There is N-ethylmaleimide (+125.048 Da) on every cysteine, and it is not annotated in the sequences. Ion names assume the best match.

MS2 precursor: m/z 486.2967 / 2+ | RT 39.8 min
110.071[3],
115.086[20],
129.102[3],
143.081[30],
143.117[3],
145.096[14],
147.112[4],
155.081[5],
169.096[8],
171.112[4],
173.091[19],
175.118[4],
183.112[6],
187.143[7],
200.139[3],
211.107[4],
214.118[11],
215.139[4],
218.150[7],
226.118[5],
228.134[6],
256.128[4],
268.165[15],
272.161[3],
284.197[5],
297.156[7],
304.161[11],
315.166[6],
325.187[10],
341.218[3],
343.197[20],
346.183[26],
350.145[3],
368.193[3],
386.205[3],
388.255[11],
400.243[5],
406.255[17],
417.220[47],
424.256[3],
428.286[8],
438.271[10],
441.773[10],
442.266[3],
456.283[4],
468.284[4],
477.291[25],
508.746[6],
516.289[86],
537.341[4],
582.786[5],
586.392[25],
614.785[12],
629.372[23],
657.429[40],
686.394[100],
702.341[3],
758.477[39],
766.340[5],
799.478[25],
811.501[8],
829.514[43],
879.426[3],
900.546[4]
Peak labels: 115.086 a(2) | 129.102 y(1)-H2O | 143.081 b(2) | 147.112 y(1) | 200.139 y(2)-H2O | 214.118 b(3) | 218.150 y(2) | 272.161 internal TAV | 297.156 b(4)-H2O | 315.166 b(4) | 341.218 internal VGIA | 368.193 b(5)-H2O | 386.205 b(5) | 388.255 y(4) | 406.255 y(9)-H2O++ | 441.773 y(10)-H2O++ | 442.266 y(10)-NH3++ | 477.291 parent-H2O++ | 586.392 y(6) | 657.429 y(7) | 758.477 y(8) | 811.501 y(9)-H2O | 829.514 y(9) | 900.546 y(10)
Best match: AAATAVVGIAK (prob. 0.99)
Calculated monoisotopic mass: 970.5811 Da; Precursor error: -2.3 ppm; Explained intensity: 38%; Backbone bonds with an ion: 8 of 10; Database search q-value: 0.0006; Measured neutral mass: 970.579 Da; Order not shown by the fragments: G8-I9
Probably mixed in: ATIGIVAGGGR (2+, m/z 486.28): 173.091 b(2) | 175.118 y(1) | 343.197 b(4) | 346.183 y(4) | 417.220 y(5) | 456.283 b(5) | 516.289 y(6) | 629.372 y(7) | 686.394 y(8) | 799.478 y(9)

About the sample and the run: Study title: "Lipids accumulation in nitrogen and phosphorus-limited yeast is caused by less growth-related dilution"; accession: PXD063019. The study covers Yarrowia lipolytica and Rhodotorula toruloides. Sample conditions: strain: IFO0880; material: cells; method: label-free data-dependent acquisition, Orbitrap Fusion Lumos. Proteins were cut into peptides with trypsin. Peptides were fragmented with HCD.